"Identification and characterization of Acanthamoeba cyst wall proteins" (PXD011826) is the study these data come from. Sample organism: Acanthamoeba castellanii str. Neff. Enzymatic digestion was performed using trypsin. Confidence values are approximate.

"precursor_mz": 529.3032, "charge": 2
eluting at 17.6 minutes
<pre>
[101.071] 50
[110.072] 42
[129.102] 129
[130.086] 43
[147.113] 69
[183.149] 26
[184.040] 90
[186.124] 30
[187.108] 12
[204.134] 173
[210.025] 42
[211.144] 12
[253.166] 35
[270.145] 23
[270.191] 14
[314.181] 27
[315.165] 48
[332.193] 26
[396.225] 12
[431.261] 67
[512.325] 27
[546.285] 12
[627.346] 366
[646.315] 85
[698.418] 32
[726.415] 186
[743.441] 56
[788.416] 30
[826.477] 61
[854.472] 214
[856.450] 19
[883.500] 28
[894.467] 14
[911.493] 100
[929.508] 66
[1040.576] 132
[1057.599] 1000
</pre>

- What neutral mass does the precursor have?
  The value is 1056.592 Da, the product of (m/z − 1.00728) and 2.

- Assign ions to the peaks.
  y1 +K = 147.113; y2 +G = 204.134; y3 +Q = 332.193; y4 +V = 431.261; y5 +D = 546.285; y7 +IE = 788.416; b2 +LR = 270.191; b5 +IED = 627.346; b6 +V = 726.415; b7 +Q = 854.472; b8 +G = 911.493; y1-H2O = 129.102; y1-NH3 = 130.086; y2-H2O = 186.124; y2-NH3 = 187.108; y3-H2O = 314.181; y3-NH3 = 315.165; b2-NH3 = 253.166; b8-NH3 = 894.467; a6 = 698.418; a7 = 826.477; a8 = 883.500; precursor = 1057.599; imm. Q = 101.071

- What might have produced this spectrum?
  LRIEDVQGK 0.99